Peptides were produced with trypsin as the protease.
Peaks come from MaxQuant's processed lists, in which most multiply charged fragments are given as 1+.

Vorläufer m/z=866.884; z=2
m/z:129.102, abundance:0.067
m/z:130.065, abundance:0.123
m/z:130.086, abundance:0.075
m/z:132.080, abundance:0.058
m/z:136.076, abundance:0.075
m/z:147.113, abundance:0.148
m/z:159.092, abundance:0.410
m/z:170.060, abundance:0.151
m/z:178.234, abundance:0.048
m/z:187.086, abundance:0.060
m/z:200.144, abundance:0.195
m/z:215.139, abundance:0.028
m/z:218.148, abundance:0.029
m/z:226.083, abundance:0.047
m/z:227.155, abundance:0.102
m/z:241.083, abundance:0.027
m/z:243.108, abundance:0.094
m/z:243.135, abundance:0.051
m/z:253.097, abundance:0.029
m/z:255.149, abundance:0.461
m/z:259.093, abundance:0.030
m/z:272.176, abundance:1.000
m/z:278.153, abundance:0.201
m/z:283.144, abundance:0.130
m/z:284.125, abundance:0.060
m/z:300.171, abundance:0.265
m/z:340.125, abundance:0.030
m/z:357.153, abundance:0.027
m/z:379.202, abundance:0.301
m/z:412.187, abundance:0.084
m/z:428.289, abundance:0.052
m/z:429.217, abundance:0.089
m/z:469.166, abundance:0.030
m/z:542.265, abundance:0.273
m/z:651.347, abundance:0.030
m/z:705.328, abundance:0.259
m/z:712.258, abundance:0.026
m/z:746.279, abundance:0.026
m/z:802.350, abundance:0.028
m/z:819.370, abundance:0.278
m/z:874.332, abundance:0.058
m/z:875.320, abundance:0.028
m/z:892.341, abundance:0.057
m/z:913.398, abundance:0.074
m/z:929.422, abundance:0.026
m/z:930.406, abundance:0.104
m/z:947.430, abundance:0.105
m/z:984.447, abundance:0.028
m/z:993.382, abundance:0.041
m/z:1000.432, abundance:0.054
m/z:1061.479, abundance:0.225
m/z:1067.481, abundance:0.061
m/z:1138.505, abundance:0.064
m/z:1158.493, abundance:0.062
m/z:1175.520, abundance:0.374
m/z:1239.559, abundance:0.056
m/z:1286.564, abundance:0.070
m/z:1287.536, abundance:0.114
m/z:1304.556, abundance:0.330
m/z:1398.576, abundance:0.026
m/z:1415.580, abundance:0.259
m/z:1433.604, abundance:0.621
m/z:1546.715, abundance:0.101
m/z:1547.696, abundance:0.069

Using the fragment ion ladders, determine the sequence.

The precursor at m/z 866.884, charge 2+, has a neutral mass of 1731.753 Da.

y series (read from the C-terminus; start 19.018, water plus a proton):
y1 147.113: +128.095 = K
y2 278.153: +131.040 = M
y3 379.202: +101.049 = T
y4 542.265: +163.063 = Y
y5 705.328: +163.063 = Y
y6 819.370: +114.042 = N
y7 947.430: +128.060 = Q
y8 1061.479: +114.049 = N
y9 1175.520: +114.041 = N
y10 1304.556: +129.036 = E
y11 1433.604: +129.048 = E
Interval from the last y ion to the full peptide (MH+): 299.16 = a gap that fits L/I + W (order open)

For the b series, read from the N-terminus and start from a proton (1.007):
b2 300.171: +299.164 = a gap that fits L/I + W (order open)
b3 429.217: +129.046 = E

The steps fix <gap 299.164>EENNQNYYTMK, where a mass stands for residues that they leave open.

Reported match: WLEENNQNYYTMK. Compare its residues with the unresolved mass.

299.164 = WL (calculated 299.163)
Whole peptide: calculated 1731.756 Da, measured 1731.753.

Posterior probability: 99%
Peaks accounted for: y1 +K 147.113, y2 +M 278.153, y3 +T 379.202, y4 +Y 542.265, y5 +Y 705.328, y6 +N 819.370, y7 +Q 947.430, y8 +N 1061.479, y9 +N 1175.520, y10 +E 1304.556, y11 +E 1433.604, b2 +WL 300.171, b3 +E 429.217, y1-H2O 129.102, y1-NH3 130.086, y6-NH3 802.350, y7-H2O 929.422, y7-NH3 930.406, y9-NH3 1158.493, y10-NH3 1287.536, y11-H2O 1415.580, a2 272.176, internal-LE-CO 215.139, internal-EE-H2O 241.083, internal-NQ 243.108, internal-LE 243.135, internal-EE 259.093, internal-NNQ 357.153, imm. Y 136.076, imm. W 159.092